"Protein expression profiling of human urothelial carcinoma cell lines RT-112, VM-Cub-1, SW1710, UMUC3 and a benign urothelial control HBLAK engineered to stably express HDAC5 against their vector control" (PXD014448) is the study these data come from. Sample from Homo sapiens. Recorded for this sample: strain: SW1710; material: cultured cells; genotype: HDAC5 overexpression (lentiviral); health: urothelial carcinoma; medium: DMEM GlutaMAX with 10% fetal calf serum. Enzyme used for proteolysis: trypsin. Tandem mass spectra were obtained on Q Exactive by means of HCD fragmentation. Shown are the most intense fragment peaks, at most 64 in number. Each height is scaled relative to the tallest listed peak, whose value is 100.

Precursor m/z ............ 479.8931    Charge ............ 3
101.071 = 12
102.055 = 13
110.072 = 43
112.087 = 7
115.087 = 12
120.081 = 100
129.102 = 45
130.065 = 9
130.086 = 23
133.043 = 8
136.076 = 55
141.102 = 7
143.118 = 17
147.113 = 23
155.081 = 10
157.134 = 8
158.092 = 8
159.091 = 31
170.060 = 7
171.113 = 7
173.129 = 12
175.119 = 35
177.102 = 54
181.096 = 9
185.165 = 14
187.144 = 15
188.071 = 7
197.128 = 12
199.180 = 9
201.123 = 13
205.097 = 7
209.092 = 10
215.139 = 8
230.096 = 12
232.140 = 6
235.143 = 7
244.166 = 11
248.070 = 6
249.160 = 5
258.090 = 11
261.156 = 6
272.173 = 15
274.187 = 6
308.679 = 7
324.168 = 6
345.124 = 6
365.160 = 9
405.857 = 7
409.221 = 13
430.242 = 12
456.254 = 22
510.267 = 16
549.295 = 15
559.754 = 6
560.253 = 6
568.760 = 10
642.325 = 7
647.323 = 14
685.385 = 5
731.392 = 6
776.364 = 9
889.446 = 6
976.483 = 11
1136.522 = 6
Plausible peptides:
- GFPC(cam)SLEHTFSR, probability 0.99
Modified residues: carbamidomethylation on C4; Theoretical neutral mass: 1436.6507 Da; Precursor error: +4.7 ppm; Explained intensity: 41%; Bonds covered: 9 of 11; Protein: UDP-glucuronosyltransferase 1A6 (UGT1A6, P19224); Species: Homo sapiens; Precursor neutral mass: 1436.657 Da; Residues whose order the peaks leave open: G1-F2, F10-S11
Fragment ions: 120.081 = imm. F, 177.102 = a2, 110.072 = imm. H, 175.119 = y1, 510.267 = y4, 647.323 = y5, 102.055 = imm. E, 409.221 = y3, 976.483 = y8, 568.760 = y9²⁺, 776.364 = y6, 133.043 = imm. C(cam), 158.092 = y1-NH3, 205.097 = b2, 112.087 = imm. R-NH3, 1136.522 = y9, 889.446 = y7, 324.168 = y5²⁺, 560.253 = y9-NH3²⁺, 559.754 = y9-H2O²⁺, 345.124 = internal PC(cam)S